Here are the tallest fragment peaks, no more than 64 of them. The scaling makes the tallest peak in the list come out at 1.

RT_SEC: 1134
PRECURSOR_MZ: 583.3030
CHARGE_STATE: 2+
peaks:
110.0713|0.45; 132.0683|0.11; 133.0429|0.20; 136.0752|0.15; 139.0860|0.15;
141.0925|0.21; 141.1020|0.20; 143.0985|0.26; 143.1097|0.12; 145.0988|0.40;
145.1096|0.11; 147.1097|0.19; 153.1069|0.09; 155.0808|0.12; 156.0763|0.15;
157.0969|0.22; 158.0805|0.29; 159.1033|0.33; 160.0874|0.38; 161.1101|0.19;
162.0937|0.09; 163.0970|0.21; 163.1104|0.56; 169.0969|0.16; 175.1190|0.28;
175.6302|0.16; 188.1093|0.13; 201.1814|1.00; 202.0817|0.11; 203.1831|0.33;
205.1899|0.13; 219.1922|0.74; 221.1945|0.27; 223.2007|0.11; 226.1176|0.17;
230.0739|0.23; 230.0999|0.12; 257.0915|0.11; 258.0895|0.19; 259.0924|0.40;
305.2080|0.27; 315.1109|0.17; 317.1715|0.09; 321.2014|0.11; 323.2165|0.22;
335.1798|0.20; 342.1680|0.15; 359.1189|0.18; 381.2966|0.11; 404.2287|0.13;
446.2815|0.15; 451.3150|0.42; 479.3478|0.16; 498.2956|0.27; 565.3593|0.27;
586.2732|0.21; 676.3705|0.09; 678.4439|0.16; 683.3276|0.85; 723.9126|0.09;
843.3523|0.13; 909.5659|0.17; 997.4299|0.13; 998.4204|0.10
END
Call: NDEELNK[iTRAQ8plex] (prob. 0.35); else other (prob. 0.65)
Measured neutral mass: 1164.591 Da
Assignments: {"202.0817": "a2", "230.0739": "b2", "359.1189": "b3", "451.3150": "y1", "565.3593": "y2", "678.4439": "y3"}

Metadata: This one is from Penaeus vannamei. Peptides were produced with trypsin as the protease. Measured on Q Exactive HF.